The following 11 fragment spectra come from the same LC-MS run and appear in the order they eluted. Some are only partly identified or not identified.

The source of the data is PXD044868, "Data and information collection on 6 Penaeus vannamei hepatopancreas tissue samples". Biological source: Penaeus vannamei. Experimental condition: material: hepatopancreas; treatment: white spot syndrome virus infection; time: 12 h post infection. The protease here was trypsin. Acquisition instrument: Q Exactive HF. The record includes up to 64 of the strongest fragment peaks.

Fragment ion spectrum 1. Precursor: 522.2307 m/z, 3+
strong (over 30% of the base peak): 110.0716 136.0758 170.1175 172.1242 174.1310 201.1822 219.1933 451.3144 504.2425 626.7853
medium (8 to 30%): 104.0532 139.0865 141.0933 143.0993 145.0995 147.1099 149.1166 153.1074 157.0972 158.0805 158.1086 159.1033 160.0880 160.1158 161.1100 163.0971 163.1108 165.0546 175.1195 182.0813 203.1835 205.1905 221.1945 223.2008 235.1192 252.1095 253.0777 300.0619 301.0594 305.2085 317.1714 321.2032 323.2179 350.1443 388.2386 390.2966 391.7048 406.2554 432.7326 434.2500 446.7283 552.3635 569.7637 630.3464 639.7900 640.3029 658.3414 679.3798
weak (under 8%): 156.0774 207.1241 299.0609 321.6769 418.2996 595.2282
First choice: [+304.2054]-ESHPHDMNMY, confident
Calculated monoisotopic mass: 1563.6753 Da | Mass error: -3.2 ppm | Matched intensity: 29% | Bonds covered: 7 of 9
Identified fragments: 182.0813 is y1, 434.2500 is b1, 658.3414 is b3, 446.7283 is b5 2+, 504.2425 is b6 2+, 569.7637 is b7 2+, 626.7853 is b8 2+, 406.2554 is a1, 630.3464 is a3, 350.1443 is PHD internal, 595.2282 is PHDMN internal, 104.0532 is imm M, 110.0716 is imm H, 136.0758 is imm Y, 305.2085 is cleaved tag

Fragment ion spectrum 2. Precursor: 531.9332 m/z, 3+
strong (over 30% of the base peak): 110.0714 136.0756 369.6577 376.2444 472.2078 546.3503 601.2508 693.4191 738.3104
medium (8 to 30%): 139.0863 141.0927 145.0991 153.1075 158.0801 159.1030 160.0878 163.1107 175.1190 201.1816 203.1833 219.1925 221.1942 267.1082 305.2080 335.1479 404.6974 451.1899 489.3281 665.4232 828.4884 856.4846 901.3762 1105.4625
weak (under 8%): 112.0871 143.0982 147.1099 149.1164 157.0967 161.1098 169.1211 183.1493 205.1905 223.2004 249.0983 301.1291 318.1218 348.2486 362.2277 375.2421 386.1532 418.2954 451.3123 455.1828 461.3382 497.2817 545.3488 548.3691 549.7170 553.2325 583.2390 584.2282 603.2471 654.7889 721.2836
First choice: [+304.2054]-AIGFYHEHC[+57.0215]R, confident
Calculated monoisotopic mass: 1592.7825 Da | Mass error: -3.0 ppm | Matched intensity: 75% | Bonds covered: 9 of 9
Identified fragments: 175.1190 is y1, 335.1479 is y2, 472.2078 is y3, 601.2508 is y4, 301.1291 is y4 2+, 738.3104 is y5, 369.6577 is y5 2+, 901.3762 is y6, 451.1899 is y6 2+, 1105.4625 is y8, 553.2325 is y8 2+, 376.2444 is b1, 489.3281 is b2, 546.3503 is b3, 693.4191 is b4, 856.4846 is b5, 497.2817 is b6 2+, 318.1218 is y2-NH3, 455.1828 is y3-NH3, 583.2390 is y4-H2O, 584.2282 is y4-NH3, 721.2836 is y5-NH3, 461.3382 is a2, 665.4232 is a4, 828.4884 is a5, 249.0983 is HE-H2O internal, 267.1082 is HE internal, 110.0714 is imm H, 112.0871 is imm R-NH3, 136.0756 is imm Y

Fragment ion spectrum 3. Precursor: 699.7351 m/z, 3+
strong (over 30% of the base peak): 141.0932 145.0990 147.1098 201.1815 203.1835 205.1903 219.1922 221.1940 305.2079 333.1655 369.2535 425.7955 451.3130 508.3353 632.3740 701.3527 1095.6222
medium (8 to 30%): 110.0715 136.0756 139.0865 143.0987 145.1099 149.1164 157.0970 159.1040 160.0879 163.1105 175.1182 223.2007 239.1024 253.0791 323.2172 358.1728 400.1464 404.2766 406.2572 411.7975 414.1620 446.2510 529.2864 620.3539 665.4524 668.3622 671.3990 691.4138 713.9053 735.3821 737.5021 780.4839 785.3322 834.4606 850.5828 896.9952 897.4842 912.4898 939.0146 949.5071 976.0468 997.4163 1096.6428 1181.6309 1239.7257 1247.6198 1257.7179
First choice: [+304.2054]-K[+304.2054]IPSNDYYGK[+304.2054], confident
Calculated monoisotopic mass: 2096.2034 Da | Mass error: -9.5 ppm | Matched intensity: 29% | Bonds covered: 7 of 9
Identified fragments: 451.3130 is y1, 508.3353 is y2, 671.3990 is y3, 834.4606 is y4, 949.5071 is y5, 1247.6198 is y8, 737.5021 is b1, 369.2535 is b1 2+, 850.5828 is b2, 425.7955 is b2 2+, 632.3740 is b6 2+, 713.9053 is b7 2+, 136.0756 is imm Y, 305.2079 is cleaved tag

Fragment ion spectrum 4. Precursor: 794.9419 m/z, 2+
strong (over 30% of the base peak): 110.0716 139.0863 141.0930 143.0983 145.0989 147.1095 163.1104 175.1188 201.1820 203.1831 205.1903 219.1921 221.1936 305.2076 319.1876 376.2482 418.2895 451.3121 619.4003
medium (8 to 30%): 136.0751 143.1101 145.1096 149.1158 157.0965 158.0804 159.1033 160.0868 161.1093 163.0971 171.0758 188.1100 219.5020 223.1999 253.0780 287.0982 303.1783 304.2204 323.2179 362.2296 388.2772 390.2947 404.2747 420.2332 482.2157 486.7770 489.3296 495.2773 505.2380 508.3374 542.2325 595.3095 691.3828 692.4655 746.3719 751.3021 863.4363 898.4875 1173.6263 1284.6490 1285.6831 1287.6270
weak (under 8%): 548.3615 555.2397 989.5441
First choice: [+304.2054]-ALSDGDFQK[+304.2054], possible
Identified fragments: 451.3121 is y1, 898.4875 is y5, 376.2482 is b1, 489.3296 is b2, 691.3828 is b4, 863.4363 is b6, 548.3615 is a3, 305.2076 is cleaved tag

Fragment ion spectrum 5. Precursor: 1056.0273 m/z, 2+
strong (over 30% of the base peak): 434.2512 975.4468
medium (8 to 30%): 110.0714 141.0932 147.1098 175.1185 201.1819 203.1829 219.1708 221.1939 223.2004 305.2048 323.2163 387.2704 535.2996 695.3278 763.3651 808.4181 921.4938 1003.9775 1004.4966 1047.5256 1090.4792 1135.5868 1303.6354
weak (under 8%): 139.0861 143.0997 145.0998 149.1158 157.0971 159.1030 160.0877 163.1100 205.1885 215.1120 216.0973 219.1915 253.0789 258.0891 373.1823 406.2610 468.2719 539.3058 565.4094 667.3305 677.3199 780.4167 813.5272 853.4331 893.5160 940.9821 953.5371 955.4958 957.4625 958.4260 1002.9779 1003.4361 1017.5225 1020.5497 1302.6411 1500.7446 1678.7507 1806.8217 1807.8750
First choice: [+304.2054]-ETC[+57.0215]LLVDPDNTSASQR as its M+1 isotope, confident
Calculated monoisotopic mass: 2109.0315 Da | Matched intensity: 51% | Bonds covered: 10 of 15
Identified fragments: 175.1185 is y1, 763.3651 is y7, 975.4468 is y9, 1090.4792 is y10, 1302.6411 is y12, 434.2512 is b1, 535.2996 is b2, 695.3278 is b3, 808.4181 is b4, 921.4938 is b5, 1135.5868 is b7, 1807.8750 is b14, 373.1823 is y3-NH3, 958.4260 is y9-NH3, 677.3199 is b3-H2O, 406.2610 is a1, 667.3305 is a3, 780.4167 is a4, 216.0973 is NT internal, 1303.6354 is y12 13C

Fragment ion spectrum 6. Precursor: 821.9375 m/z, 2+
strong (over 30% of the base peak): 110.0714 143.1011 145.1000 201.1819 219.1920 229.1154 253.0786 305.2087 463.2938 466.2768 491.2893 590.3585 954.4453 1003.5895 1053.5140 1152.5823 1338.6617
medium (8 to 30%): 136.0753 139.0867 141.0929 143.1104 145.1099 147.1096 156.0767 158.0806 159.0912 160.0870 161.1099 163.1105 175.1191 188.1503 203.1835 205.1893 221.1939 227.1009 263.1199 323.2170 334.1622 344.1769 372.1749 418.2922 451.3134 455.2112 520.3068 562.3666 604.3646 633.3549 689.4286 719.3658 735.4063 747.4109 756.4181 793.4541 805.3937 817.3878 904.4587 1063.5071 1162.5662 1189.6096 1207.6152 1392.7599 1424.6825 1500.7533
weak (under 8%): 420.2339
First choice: [+304.2054]-WVVHGRPEIDM, confident
Calculated monoisotopic mass: 1641.8604 Da | Mass error: +0.0 ppm | Matched intensity: 30% | Bonds covered: 7 of 10
Identified fragments: 817.3878 is y7, 954.4453 is y8, 1053.5140 is y9, 1152.5823 is y10, 491.2893 is b1, 590.3585 is b2, 689.4286 is b3, 520.3068 is b6 2+, 633.3549 is b8 2+, 747.4109 is b10 2+, 372.1749 is y6-NH3 2+, 463.2938 is a1, 562.3666 is a2, 455.2112 is PEID internal, 110.0714 is imm H, 159.0912 is imm W

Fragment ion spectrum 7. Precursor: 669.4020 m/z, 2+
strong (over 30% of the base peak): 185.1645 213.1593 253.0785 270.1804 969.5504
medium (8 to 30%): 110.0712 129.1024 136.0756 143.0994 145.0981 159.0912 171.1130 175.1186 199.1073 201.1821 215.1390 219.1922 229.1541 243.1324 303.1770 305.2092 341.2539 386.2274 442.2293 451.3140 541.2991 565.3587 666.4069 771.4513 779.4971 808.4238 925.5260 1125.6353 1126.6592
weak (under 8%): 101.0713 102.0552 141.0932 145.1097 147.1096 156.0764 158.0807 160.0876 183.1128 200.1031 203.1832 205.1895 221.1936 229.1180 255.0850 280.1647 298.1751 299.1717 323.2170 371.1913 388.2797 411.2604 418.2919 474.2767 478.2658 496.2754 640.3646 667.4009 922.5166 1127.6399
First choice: VIGVPTPTVIWR, confident
Calculated monoisotopic mass: 1336.7867 Da | Mass error: +2.0 ppm | Matched intensity: 48% | Bonds covered: 6 of 11
Identified fragments: 175.1186 is y1, 474.2767 is y3, 771.4513 is y6, 386.2274 is y6 2+, 969.5504 is y8, 1125.6353 is y10, 213.1593 is b2, 270.1804 is b3, 185.1645 is a2, 171.1130 is IG internal, 199.1073 is PT internal, 280.1647 is VPT-H2O internal, 298.1751 is VPT internal, 411.2604 is PTVI internal, 496.2754 is PTPTV internal, 159.0912 is imm W

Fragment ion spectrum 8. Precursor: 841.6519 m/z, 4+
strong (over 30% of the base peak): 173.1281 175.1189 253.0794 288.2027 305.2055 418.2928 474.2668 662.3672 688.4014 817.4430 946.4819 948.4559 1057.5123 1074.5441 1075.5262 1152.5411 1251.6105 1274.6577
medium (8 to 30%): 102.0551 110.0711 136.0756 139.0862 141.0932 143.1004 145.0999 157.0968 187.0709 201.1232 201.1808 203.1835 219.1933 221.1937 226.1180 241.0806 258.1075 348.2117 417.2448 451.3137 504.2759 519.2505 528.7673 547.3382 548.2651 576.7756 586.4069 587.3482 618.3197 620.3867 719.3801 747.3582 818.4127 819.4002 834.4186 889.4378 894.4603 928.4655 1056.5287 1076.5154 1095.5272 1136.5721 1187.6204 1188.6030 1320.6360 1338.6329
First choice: [+304.2054]-TTLC[+57.0215]NLEGEETFDPTYLGEAAEVSQER, probable
Calculated monoisotopic mass: 3362.5767 Da | Mass error: +0.5 ppm | Matched intensity: 15% | Bonds covered: 10 of 26
Identified fragments: 175.1189 is y1, 519.2505 is y4, 618.3197 is y5, 747.3582 is y6, 818.4127 is y7, 889.4378 is y8, 1188.6030 is y11, 620.3867 is b3, 894.4603 is b5, 1136.5721 is b7, 102.0551 is imm E, 136.0756 is imm Y

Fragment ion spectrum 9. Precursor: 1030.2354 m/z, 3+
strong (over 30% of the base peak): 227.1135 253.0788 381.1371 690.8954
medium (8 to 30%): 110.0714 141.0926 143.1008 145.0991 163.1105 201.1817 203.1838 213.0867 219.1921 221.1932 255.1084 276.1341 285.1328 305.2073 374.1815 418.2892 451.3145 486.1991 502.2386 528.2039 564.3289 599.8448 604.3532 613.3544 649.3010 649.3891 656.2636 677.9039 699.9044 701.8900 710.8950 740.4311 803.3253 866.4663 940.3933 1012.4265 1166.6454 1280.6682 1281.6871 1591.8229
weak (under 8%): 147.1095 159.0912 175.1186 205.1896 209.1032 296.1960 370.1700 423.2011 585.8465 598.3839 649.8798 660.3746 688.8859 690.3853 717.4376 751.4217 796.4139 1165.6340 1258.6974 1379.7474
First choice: [+304.2054]-K[+304.2054]SSESAVTVPDVPSFDTLFK[+304.2054] with a sodium ion in place of a proton (+21.982 Da); the site is not settled, possible
Identified fragments: 451.3145 is y1, 598.3839 is y2, 1280.6682 is y8, 1379.7474 is y9, 690.3853 is y9 2+, 1591.8229 is y11, 796.4139 is y11 2+, 564.3289 is b5 2+, 599.8448 is b6 2+, 649.3891 is b7 2+, 699.9044 is b8 2+, 690.8954 is b8-H2O 2+, 740.4311 is b9-H2O 2+

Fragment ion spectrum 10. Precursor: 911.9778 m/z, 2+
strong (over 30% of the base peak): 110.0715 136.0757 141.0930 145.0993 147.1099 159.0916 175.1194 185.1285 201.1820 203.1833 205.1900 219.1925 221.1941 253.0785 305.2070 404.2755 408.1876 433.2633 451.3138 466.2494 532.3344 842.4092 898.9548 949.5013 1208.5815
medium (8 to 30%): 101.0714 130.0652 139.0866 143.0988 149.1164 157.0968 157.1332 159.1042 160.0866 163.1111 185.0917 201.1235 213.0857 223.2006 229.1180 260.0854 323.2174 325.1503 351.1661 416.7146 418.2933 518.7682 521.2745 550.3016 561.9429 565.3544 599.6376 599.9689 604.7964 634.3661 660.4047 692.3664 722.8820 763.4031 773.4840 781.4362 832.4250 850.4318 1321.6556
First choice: [+304.2054]-QVC[+57.0215]ASVSGDLLAIAD, probable
Calculated monoisotopic mass: 1821.9449 Da | Mass error: -2.1 ppm | Matched intensity: 16% | Bonds covered: 8 of 14
Identified fragments: 433.2633 is b1, 532.3344 is b2, 692.3664 is b3, 763.4031 is b4, 850.4318 is b5, 949.5013 is b6, 1208.5815 is b9, 1321.6556 is b10, 832.4250 is b5-H2O, 101.0714 is imm Q

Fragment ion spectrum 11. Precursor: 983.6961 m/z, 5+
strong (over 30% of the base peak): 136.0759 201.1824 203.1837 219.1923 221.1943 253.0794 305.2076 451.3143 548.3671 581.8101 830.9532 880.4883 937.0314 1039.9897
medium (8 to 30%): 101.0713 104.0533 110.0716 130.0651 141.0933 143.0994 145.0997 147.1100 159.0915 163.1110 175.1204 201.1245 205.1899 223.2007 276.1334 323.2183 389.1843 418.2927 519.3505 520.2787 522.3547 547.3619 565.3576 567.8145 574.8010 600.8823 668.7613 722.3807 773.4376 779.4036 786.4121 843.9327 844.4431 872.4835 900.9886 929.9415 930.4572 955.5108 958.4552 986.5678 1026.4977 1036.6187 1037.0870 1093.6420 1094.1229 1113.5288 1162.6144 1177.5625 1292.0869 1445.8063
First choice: [+304.2054]-TSRPE[+14.0157]SWPPSQNGDGYFQGDGFLTVLVDSEEYGK[+304.2054]PK[+304.2054], unlikely; else [+304.2054]-TSR[+14.0157]PESWPPSQNGDGYFQGDGFLTVLVDSEEYGK[+304.2054]PK[+304.2054], unlikely
Localization is not certain.
Identified fragments (first sequence): 451.3143 is y1, 548.3671 is y2, 519.3505 is y4 2+, 600.8823 is y5 2+, 773.4376 is y8 2+, 830.9532 is y9 2+, 880.4883 is y10 2+, 937.0314 is y11 2+, 986.5678 is y12 2+, 1037.0870 is y13 2+, 1093.6420 is y14 2+, 1162.6144 is b7, 581.8101 is b7 2+, 722.3807 is b10 2+, 786.4121 is b11 2+, 872.4835 is b5-NH3, 201.1245 is TV internal, 276.1334 is FQ internal, 101.0713 is imm Q, 136.0759 is imm Y, 159.0915 is imm W